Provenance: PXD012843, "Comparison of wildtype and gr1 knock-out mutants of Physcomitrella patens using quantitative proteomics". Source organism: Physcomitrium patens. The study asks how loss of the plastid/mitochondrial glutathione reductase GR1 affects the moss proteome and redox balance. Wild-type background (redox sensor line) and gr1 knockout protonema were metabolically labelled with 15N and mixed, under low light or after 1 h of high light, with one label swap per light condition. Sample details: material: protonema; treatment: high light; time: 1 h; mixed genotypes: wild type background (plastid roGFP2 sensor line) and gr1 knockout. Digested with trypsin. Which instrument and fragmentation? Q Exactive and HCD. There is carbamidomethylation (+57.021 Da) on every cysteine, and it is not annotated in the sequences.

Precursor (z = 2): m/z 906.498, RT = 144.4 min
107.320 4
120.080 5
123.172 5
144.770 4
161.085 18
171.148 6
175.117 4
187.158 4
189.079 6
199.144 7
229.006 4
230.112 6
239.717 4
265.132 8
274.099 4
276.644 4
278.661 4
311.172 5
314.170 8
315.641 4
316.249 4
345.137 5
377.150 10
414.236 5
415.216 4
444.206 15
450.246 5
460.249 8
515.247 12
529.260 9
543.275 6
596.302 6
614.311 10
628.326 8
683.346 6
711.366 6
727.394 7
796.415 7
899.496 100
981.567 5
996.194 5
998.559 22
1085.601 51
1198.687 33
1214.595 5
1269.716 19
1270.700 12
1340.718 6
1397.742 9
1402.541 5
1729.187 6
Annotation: {"y9": 899.496, "y11": 1085.601, "y12": 1198.687, "y10": 998.559, "y13": 1269.716, "b7": 614.311, "b3": 314.170, "b8": 727.394, "b2": 199.144, "b9-H2O": 796.415, "b6": 543.275, "int(TGA)": 230.112, "b7-H2O": 596.302, "a2": 171.148, "int(DTGA)": 345.137, "y9^2": 450.246, "y1": 175.117, "b4": 415.216}
Ranking:
  VVDTGAALSVPVGEATLGR, probability 99%
PTMs: none
Formula: C78H134N22O27
Protein match: ATP synthase subunit beta, chloroplastic (atpB, P80658)
Location: 91-109
Taxon: Physcomitrium patens
Order not shown by the fragments: G5-A6, P11-G18